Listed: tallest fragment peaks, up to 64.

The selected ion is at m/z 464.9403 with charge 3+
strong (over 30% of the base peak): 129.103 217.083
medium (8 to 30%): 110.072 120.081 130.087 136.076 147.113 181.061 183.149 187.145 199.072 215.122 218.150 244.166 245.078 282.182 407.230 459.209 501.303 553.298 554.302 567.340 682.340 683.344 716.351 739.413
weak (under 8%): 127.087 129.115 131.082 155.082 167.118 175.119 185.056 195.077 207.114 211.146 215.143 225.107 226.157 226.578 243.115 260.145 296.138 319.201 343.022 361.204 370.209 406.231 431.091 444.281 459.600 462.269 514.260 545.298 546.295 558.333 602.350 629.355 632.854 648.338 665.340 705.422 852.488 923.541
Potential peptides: {"KMPIAIHTEKPK": "secure"}
Formula: C63H109N17O16S
Theoretical neutral mass: 1391.7959 Da
Mass error: +2.3 ppm
Explained intensity: 41%
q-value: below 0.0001
Peak labels: imm(H) (110.072), y1-H2O (129.103), y1-NH3 (130.087), y1 (147.113), y2-H2O (226.157), b2-NH3 (243.115), y2 (244.166), b2 (260.145), internal PIA (282.182), y6-H2O²⁺ (361.204), y6²⁺ (370.209), y8²⁺ (462.269), y4 (501.303), y10-H2O²⁺ (558.333), y10²⁺ (567.340), y5 (602.350), y11²⁺ (632.854), y6 (739.413), y7 (852.488), y8 (923.541)

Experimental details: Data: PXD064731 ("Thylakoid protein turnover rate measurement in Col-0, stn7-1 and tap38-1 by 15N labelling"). Source species: Arabidopsis thaliana. Conditions of this sample: strain: Col-0; genotype: wild type; treatment: 15N metabolic labelling. Cleaved with trypsin. Data were collected with HCD fragmentation on Orbitrap Exploris 240.